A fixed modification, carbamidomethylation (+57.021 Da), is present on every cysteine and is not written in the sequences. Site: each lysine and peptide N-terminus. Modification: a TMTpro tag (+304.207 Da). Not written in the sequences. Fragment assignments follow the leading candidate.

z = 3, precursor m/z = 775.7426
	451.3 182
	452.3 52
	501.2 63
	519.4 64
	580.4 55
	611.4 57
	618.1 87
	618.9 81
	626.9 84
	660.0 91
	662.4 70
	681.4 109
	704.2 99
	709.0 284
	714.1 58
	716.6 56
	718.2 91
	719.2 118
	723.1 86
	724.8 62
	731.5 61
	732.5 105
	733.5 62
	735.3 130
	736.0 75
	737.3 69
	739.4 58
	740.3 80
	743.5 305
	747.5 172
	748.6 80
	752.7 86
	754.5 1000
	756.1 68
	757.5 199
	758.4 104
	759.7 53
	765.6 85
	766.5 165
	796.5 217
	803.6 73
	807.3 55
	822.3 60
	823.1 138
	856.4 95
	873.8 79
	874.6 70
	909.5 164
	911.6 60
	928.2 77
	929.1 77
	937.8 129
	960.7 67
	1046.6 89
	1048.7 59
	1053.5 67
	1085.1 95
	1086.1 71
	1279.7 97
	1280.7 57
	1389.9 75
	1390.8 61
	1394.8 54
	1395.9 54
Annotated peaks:
y1 451.3
y3 681.4
y4 796.5
y5 909.5
y6 1046.6
y9(2+) 735.3
b5 856.4
b8 1279.7
b9(2+) 709.0
b10(2+) 765.6
b11(2+) 823.1
b13(2+) 937.8
y1 isotope 452.3
b8 isotope 1280.7
Interpretation: GM[+15.9949]YPSYFLHLDTEK (very strong, 99%)
Theoretical neutral mass: 2324.2008 Da
Precursor mass error: +2.2 ppm
Bond coverage: 6 of 13
Organism: Homo sapiens

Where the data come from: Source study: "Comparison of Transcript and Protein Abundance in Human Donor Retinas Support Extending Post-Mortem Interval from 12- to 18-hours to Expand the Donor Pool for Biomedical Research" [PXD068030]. The specimen is from Homo sapiens. Proteins were cut into peptides with trypsin. The spectra come from Orbitrap Eclipse, and fragmentation was by CID. Expect fragment mass errors of up to 0.5 m/z.